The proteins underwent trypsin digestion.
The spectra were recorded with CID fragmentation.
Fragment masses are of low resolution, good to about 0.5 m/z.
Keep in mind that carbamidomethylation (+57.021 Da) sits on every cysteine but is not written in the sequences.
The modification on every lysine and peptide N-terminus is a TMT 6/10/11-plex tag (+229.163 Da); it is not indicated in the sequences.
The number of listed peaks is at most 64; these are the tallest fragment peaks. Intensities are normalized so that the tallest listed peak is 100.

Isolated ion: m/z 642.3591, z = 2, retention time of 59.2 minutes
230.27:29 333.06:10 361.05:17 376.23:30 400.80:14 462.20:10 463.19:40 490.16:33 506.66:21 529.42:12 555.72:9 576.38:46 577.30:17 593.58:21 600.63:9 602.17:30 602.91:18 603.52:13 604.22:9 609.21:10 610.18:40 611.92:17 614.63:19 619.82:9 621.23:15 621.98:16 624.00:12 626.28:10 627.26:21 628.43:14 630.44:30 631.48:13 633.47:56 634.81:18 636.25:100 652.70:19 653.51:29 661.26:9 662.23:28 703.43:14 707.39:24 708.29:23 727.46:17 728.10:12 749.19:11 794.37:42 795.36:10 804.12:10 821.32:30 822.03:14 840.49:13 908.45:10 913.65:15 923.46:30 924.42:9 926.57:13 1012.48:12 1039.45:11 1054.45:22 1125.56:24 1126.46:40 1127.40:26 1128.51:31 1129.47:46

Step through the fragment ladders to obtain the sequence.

Neutral precursor mass: 1282.704 Da, from m/z 642.3591 at charge 2+.

Stepping through the y ions from the C-terminus, beginning from water plus a proton (19.018):
y1 376.23: +357.21 = K(+229.16)
y2 463.19: +86.96 = S
y3 576.38: +113.19 = L/I
y4 707.39: +131.01 = M
y5 794.37: +86.98 = S
y6 923.46: +129.09 = E
From the last y ion to the intact peptide (MH+): 360.25 = M with the terminal +229.16

Stepping through the b ions from the N-terminus, beginning from a proton (1.007):
b1 361.05: +360.04 = M with the terminal +229.16
b2 490.16: +129.11 = E
b ion 821.32: +331.16 = an unresolved gap
b ion 908.45: +87.13 = S
Interval from the last b ion to the full peptide (MH+ less H2O): 357.25 = K(+229.16)

The peptide matched here is MESMLSK; its mass is calculated as 1282.703 Da. The steps do not tell L from I, so the letters chosen there are not shown by the ladders.

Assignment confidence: 99%
Matched peaks:
- 376.23: y(1)
- 463.19: y(2)
- 576.38: y(3)
- 707.39: y(4)
- 794.37: y(5)
- 923.46: y(6)
- 361.05: b(1)
- 490.16: b(2)
- 821.32: b(5)
- 908.45: b(6)
- 462.20: a(2)
- 633.47: prec-H2O++
- 795.36: y(5) isotope
- 924.42: y(6) isotope